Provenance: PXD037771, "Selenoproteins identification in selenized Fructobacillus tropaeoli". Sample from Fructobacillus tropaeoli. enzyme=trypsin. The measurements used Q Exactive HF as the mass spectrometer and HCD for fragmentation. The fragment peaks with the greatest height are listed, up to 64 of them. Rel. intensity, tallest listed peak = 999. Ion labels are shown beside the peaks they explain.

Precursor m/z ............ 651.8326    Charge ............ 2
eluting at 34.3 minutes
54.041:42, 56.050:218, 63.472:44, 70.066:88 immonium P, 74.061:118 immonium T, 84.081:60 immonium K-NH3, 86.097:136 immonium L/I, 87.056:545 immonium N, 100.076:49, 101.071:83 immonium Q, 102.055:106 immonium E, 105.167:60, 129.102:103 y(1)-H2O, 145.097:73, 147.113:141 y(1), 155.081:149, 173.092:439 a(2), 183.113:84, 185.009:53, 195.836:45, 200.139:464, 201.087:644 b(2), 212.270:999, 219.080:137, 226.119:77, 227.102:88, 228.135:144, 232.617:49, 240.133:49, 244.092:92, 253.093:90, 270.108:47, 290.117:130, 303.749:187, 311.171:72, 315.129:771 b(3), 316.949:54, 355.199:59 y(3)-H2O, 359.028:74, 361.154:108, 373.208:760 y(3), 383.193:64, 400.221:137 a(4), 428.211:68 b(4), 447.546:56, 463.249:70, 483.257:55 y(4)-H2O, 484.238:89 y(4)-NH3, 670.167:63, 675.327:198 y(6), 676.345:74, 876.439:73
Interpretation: AENLTVSSQPEK 99%
PTMs: none
Molecular formula: C54H91N15O22
Theoretical neutral mass: 1301.6463 Da
Error: +3.3 ppm
Share of listed intensity explained: 53%
Bond coverage: 6 of 11
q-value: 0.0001
Measured neutral mass: 1301.651 Da
Stretches of unproven order: A1-E2, T5-V6, S7-Q9, P10-E11